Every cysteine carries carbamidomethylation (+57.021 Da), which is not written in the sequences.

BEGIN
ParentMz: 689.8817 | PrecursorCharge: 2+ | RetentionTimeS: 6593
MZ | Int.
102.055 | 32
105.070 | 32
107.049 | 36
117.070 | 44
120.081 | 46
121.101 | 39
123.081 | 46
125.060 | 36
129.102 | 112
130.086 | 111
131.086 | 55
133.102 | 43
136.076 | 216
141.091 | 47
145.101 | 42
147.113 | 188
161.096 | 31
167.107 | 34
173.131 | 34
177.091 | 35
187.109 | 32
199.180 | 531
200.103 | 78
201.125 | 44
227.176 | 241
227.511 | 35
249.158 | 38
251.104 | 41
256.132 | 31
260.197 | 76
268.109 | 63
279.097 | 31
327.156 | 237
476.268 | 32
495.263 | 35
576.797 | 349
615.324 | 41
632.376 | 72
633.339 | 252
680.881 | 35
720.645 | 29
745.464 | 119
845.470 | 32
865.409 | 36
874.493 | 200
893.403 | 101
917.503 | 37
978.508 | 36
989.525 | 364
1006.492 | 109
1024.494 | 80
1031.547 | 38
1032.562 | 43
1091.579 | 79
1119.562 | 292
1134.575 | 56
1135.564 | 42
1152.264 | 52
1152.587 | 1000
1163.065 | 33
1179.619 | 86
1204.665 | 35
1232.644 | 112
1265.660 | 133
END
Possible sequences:
1. LLYDEIRSELK: 99%
Calculated monoisotopic mass: 1377.7504 Da | Bond coverage: 9 of 10 | Protein's organism: Saccharomyces cerevisiae | Observed mass: 1377.749 Da | Residues whose order the peaks leave open: S8-E9
Annotation: 1152.587 -> y(9) | 199.180 -> a(2) | 989.525 -> y(8) | 576.797 -> y(9)²⁺ | 1119.562 -> b(9) | 633.339 -> y(10)²⁺ | 227.176 -> b(2) | 136.076 -> Y immonium | 874.493 -> y(7) | 147.113 -> y(1) | 1265.660 -> y(10) | 745.464 -> y(6) | 1232.644 -> b(10) | 129.102 -> y(1)-H2O | 130.086 -> y(1)-NH3 | 260.197 -> y(2) | 632.376 -> y(5) | 1134.575 -> y(9)-H2O | 1135.564 -> y(9)-NH3 | 251.104 -> internal-YD-CO | 495.263 -> y(8)²⁺ | 680.881 -> precursor-H2O²⁺ | 476.268 -> y(4) | 102.055 -> E immonium | 279.097 -> internal-YD

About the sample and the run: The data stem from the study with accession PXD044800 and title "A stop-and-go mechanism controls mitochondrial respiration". This sample is of Saccharomyces cerevisiae origin. Sample details: material: mitochondria. The peptides result from digestion with trypsin. Spectrometer: Orbitrap Exploris 480.